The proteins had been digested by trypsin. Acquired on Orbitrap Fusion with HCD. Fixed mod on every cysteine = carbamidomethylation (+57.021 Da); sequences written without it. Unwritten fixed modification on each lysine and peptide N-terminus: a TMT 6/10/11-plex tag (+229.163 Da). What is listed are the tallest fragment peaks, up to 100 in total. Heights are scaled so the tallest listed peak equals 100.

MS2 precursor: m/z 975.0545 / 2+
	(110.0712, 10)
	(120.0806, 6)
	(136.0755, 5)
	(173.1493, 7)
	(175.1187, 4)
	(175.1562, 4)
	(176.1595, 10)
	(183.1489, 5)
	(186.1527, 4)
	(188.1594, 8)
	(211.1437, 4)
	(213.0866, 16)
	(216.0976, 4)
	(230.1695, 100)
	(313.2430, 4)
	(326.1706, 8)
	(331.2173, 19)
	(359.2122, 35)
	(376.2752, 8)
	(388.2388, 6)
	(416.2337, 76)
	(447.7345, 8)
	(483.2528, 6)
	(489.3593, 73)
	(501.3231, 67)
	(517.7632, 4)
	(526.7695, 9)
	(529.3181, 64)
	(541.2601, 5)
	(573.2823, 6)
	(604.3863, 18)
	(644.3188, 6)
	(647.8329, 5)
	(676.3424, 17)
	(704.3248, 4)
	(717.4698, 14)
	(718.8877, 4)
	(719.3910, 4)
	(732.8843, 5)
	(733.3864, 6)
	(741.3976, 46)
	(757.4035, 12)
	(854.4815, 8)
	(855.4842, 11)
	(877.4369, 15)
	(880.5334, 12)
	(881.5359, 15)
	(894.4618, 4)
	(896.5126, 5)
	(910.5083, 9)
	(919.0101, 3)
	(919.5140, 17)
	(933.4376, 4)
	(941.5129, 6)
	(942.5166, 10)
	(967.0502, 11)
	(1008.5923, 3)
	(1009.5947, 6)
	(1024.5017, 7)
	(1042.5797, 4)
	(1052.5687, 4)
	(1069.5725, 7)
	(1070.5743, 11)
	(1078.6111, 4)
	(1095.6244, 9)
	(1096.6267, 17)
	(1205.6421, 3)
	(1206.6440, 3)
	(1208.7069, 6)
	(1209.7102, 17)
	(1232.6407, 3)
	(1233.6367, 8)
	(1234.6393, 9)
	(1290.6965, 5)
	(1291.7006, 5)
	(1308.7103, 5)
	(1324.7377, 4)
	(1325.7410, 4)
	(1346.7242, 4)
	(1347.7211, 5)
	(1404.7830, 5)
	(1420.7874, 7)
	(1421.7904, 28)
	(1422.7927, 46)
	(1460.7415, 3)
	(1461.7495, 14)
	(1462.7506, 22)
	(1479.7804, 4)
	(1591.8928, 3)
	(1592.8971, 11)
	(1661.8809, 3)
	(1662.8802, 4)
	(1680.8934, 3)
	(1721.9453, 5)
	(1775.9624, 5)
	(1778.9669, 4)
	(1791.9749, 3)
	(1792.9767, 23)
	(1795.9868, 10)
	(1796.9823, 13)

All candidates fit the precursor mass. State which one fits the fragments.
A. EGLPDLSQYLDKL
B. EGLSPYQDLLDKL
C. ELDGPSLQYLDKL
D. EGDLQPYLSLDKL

Answer: A, EGLPDLSQYLDKL. How many b and y ions match? 17 for A, 9 for B, 12 for C and 7 for D.

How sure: high, 99%
Fragment annotation: 230.17 -> intact tag, 416.23 -> b2, 489.36 -> y2, 501.32 -> a3, 529.32 -> b3, 741.40 -> b5, 359.21 -> b1, 331.22 -> a1, 604.39 -> y3, 213.09 -> internal-PD, 717.47 -> y4, 880.53 -> y5, 1095.62 -> y7, 854.48 -> b6, 326.17 -> internal-LPD, 1420.79 -> y10, 1069.57 -> b8, 388.24 -> a2, 941.51 -> b7, 1208.71 -> y8, 136.08 -> immonium Y, 183.15 -> internal-LP-CO, 541.26 -> internal-PDLSQ, 216.10 -> internal-SQ, 211.14 -> internal-LP, 704.32 -> internal-PDLSQY, 1460.74 -> b11, 1008.59 -> y6, 1232.64 -> b9